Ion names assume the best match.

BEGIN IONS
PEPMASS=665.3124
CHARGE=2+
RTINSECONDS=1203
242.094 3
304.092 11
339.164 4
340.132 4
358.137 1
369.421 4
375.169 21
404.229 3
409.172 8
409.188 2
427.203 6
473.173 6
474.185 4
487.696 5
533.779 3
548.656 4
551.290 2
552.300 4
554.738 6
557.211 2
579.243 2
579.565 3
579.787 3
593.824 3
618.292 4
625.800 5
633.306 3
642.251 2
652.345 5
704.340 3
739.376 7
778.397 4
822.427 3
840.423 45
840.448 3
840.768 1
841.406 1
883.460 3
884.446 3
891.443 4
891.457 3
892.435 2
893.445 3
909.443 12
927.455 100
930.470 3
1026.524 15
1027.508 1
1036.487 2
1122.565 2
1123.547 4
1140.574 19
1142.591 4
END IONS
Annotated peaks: y3 +QTR 404.229 | y4 +F 551.290 | y5 +T 652.345 | y6 +S 739.376 | y7 +T 840.423 | y8 +S 927.455 | y9 +V 1026.524 | y10 +N 1140.574 | b2 +(+42.01)-M(+15.99)N 304.092 | y8-H2O 909.443 | y10-H2O 1122.565 | y10-NH3 1123.547 | b4-NH3 473.173 | a3 375.169 | precursor-CH4SO++ 633.306
Candidate: (+42.01)-M(+15.99)NVSTSTFQTR (confidence 99%)
Modified residues: acetylation on the N-terminus and oxidation on M1 | Formula: C54H88N16O21S | Calculated mass: 1328.6031 Da | Mass error: +5.4 ppm | Matched intensity: 67% | Protein's organism: Saccharomyces cerevisiae | Neutral mass: 1328.610 Da

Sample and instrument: The origin of the sample is Saccharomyces cerevisiae. Recorded for this sample: material: purified pol II–Prp40 FF4-6 complex; extract: size-exclusion enriched crosslinked peptides. Protein digestion was performed with trypsin. The data come from timsTOF SCP.